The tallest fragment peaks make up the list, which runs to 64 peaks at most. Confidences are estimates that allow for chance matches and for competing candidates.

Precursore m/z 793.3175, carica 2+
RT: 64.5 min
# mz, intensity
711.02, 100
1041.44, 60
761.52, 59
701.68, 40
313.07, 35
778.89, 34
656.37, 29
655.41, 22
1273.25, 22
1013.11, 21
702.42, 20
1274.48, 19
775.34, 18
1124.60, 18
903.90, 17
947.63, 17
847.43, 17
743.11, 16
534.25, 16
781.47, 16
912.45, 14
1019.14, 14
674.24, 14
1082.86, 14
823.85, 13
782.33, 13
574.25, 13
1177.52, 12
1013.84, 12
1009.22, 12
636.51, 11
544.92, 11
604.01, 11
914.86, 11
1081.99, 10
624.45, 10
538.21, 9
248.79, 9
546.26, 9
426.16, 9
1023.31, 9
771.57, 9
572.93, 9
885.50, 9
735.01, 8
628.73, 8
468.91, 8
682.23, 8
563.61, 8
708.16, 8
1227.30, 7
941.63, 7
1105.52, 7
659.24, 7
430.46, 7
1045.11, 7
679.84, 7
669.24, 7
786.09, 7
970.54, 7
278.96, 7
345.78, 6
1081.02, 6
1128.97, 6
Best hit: PSQMEHAMETMM[Oxidation]F
Probability: 0.55
Lower-ranked matches: PSQMEHAMETM[Oxidation]MF (confidence 0.45)
Protein match: Protein S100-A10 (S100A10, P60903) | Residues: 2-14 | Taxon: Homo sapiens | Measured neutral mass: 1584.620 Da
Labelled peaks (best match):
674.24 y5
1013.11 y8 +HAM
701.68 y11 2+ +QME
781.47 b7
912.45 b8 +M
1041.44 b9 +E
711.02 b12 2+ +TMM[Oxidation]
1023.31 b9-H2O
682.23 a6
313.07 y2 or b3
426.16 b4-H2O or y3-H2O
1273.25 y10 or b11

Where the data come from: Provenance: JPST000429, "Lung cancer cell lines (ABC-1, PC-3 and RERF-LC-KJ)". The sample originates from Homo sapiens. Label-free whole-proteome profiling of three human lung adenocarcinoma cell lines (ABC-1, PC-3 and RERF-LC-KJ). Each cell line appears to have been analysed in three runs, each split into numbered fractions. Recorded for this sample: strain: ABC-1; material: cells; health: lung adenocarcinoma. Digestion was done with trypsin. The peptide ions were fragmented by CID; the mass spectrometer was LTQ Orbitrap. Fragment masses are of low resolution, good to about 0.5 m/z.